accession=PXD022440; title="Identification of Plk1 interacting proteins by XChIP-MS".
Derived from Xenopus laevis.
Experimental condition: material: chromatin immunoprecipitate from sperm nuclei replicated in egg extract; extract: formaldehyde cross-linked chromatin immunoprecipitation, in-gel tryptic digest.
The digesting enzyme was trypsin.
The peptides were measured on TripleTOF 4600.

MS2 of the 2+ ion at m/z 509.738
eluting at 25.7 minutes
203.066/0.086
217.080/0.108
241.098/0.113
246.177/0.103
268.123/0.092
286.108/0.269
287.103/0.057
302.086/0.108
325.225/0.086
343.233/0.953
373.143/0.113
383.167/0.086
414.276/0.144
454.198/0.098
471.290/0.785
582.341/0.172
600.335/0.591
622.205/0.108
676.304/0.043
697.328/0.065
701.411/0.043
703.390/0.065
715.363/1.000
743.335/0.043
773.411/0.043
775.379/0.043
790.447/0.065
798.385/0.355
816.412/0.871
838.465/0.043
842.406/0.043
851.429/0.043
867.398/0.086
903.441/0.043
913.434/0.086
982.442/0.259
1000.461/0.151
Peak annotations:
mz,ion
246.177,y2 +VK
343.233,y3 +P
414.276,y4 +A
471.290,y5 +G
600.335,y6 +E
715.363,y7 +D
816.412,y8 +T
903.441,y9 +S
203.066,b2 +DS
325.225,y3-H2O
798.385,y8-H2O
286.108,b3-H2O
217.080,int TD
Plausible peptides:
1. DSTDEGAPVK (confident)
Molecular formula: C41H67N11O19 | Monoisotopic mass: 1017.4615 Da | Bonds covered: 8 of 9 | Neutral mass: 1017.461 Da | Order not shown by the fragments: V9-K10